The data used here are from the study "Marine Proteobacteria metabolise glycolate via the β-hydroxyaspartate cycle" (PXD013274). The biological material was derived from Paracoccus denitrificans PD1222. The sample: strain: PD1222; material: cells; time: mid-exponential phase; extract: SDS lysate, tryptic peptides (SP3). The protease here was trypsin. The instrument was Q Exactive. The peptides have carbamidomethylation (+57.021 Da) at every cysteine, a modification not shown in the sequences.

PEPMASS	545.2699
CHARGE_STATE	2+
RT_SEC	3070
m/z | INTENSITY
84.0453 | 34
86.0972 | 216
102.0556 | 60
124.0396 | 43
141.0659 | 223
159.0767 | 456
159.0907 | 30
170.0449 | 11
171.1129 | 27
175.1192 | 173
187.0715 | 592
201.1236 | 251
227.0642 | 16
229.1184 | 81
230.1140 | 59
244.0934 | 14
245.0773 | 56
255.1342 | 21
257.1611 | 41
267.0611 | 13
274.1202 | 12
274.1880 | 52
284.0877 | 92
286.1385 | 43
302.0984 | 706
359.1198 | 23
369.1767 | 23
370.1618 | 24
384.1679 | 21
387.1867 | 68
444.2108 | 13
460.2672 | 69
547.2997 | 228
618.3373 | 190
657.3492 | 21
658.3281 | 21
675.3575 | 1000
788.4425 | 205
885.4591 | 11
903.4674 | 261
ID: GEDLGASWVR (99%)
Mods: none | Molecular formula: C47H72N14O16 | Error: +0.2 ppm | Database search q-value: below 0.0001 | From protein: Elongation factor G (fusA, A1B023) | Location: 201-210
Marked peaks: 84.0453: immonium E-H2O; 86.0972: immonium L/I; 102.0556: immonium E; 159.0767: a2+; 159.0907: immonium W; 171.1129: internal LG; 175.1192: y1+; 187.0715: b2+; 201.1236: internal DL-CO; 227.0642: internal ED-H2O; 229.1184: internal DL; 245.0773: internal ED; 257.1611: y2-NH3+; 274.1202: internal SW; 274.1880: y2+; 284.0877: b3-H2O+; 286.1385: internal DLG; 302.0984: b3+; 460.2672: y3+; 547.2997: y4+; 618.3373: y5+; 657.3492: y6-H2O+; 658.3281: y6-NH3+; 675.3575: y6+; 788.4425: y7+; 885.4591: y8-H2O+; 903.4674: y8+